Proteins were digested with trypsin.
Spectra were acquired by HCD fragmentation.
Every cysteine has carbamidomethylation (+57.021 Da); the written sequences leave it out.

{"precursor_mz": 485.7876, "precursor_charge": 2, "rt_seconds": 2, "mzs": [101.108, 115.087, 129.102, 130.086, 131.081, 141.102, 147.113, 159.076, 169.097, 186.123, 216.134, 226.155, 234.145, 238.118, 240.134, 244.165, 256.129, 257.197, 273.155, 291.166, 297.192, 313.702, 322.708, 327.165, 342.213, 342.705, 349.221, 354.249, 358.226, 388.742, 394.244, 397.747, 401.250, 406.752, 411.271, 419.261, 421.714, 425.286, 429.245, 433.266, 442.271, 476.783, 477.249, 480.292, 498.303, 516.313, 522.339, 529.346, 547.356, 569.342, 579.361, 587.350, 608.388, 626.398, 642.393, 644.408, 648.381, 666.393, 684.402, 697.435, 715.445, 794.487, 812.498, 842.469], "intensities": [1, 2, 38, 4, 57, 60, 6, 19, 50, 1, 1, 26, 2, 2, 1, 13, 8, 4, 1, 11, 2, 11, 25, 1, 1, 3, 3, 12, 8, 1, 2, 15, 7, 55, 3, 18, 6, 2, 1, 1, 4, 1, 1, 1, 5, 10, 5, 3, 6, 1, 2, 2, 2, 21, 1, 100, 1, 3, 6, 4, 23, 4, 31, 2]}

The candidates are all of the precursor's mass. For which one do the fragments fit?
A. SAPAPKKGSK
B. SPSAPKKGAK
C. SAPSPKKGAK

Option A.

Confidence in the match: secure
Peaks accounted for:
immonium K 101.11
y1-H2O 129.10
y1-NH3 130.09
a2 131.08
int. AP-CO 141.10
y1 147.11
b2 159.08
int. AP 169.10
int. KG 186.12
y2-H2O 216.13
int. PK 226.16
y2 234.15
b3-H2O 238.12
int. APA 240.13
b3 256.13
int. KK 257.20
y3-H2O 273.16
y3 291.17
int. APK 297.19
y6-H2O^2+ 313.70
y6^2+ 322.71
b4 327.17
y7-H2O^2+ 349.22
int. PKK 354.25
y7^2+ 358.23
int. PAPK 394.24
y8-H2O^2+ 397.75
y4-H2O 401.25
y8^2+ 406.75
int. PKKG 411.27
y4 419.26
int. APKK 425.29
y9-H2O^2+ 433.27
y9^2+ 442.27
precursor-H2O^2+ 476.78
int. PKKGS 498.30
int. PAPKK 522.34
y5-H2O 529.35
y5 547.36
int. PAPKKG 579.36
y6-H2O 626.40
y6 644.41
y7-H2O 697.44
y7 715.45
y8-H2O 794.49
y8 812.50